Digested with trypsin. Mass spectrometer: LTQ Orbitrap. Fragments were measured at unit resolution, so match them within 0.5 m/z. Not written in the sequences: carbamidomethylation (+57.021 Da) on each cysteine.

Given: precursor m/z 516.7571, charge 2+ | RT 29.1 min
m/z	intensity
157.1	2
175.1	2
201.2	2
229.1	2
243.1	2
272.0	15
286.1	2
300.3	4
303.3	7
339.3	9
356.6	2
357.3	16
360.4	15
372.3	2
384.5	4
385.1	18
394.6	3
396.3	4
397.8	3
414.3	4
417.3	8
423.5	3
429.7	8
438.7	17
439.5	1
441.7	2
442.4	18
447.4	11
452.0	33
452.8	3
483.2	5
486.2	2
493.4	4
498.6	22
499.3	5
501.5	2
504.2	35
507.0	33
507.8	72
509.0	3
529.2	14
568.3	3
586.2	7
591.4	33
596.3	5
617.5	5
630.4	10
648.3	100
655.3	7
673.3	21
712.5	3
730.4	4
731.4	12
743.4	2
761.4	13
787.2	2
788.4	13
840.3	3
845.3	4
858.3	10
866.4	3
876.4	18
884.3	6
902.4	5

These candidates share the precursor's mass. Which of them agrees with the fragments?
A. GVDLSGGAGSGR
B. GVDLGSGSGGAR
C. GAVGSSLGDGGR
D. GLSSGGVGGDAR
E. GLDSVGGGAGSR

Select B (GVDLGSGSGGAR). Per candidate, the matched b and y ions number 13 for A, 20 for B, 4 for C, 3 for D and 7 for E.

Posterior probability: 0.99
Explained peaks:
y1: 175.1
y3: 303.3
y4: 360.4
y5: 447.4
y6: 504.2
y7: 591.4
y8: 648.3
y9: 761.4
y10: 876.4
y10^2+: 438.7
b3: 272.0
b4: 385.1
b5: 442.4
b6: 529.2
b7: 586.2
b8: 673.3
b9: 730.4
b11: 858.3
y8-18: 630.4
y9-18: 743.4
b7-18: 568.3
b8-18: 655.3
b11-18: 840.3
a4: 357.3
a5: 414.3
precursor-18^2+: 507.8